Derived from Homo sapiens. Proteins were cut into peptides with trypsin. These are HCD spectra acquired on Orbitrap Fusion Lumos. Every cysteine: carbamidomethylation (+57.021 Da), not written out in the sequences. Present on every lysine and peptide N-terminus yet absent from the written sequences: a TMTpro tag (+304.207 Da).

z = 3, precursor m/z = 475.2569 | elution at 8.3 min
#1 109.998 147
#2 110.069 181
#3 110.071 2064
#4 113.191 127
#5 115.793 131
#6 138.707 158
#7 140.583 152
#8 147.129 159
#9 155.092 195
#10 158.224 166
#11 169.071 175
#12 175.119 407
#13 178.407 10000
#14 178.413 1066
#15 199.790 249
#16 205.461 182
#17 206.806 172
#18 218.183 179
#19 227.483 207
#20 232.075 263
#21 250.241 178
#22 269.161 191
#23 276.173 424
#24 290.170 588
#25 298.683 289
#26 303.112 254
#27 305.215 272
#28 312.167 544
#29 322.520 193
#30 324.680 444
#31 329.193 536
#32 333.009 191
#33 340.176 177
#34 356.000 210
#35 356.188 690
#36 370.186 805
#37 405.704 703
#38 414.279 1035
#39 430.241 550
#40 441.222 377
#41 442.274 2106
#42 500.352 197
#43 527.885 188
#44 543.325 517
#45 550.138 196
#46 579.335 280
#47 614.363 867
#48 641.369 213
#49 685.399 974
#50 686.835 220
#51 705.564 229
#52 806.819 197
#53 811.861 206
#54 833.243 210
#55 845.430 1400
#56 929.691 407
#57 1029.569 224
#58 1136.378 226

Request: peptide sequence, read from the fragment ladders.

The 3+ precursor ion, m/z 475.2569, has neutral mass 1422.749 Da.

y series from the C-terminal end, starting value H2O + H+ (19.018):
y1 175.119: +156.101 = R
y3 329.193: +154.074 = tentatively G + P, order unknown
y4 430.241: +101.048 = T
y5 543.325: +113.084 = L/I
y6 614.363: +71.038 = A
y7 685.399: +71.036 = A
y8 845.430: +160.031 = C(+57.02)
Last y ion to MH+: 578.33 = a mass that would fit H + H, after taking off the terminal +304.21

b series | from N-terminus | start H+ (1.007):
b1 442.274: +441.267 = H with the terminal +304.21
b2 579.335: +137.061 = H

The steps fix HHCAALT[154.074]R, where a mass stands for residues that they leave open. L stands for leucine or isoleucine, which have the same mass.

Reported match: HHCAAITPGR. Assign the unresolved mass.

- PG: calculated 154.074, observed 154.074
Calculated mass 1422.747 Da; observed 1422.749 Da.

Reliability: 99%
Identified fragments:
- 110.071: imm H
- 175.119: y1
- 232.075: int(CA)
- 290.170: b2(2+)
- 298.683: y6-18(2+)
- 303.112: int(CAA)
- 305.215: intact tag
- 312.167: y3-17
- 329.193: y3
- 370.186: b3(2+)
- 405.704: b4(2+)
- 414.279: a1
- 430.241: y4
- 441.222: b5(2+)
- 442.274: b1
- 543.325: y5
- 579.335: b2
- 614.363: y6
- 685.399: y7
- 845.430: y8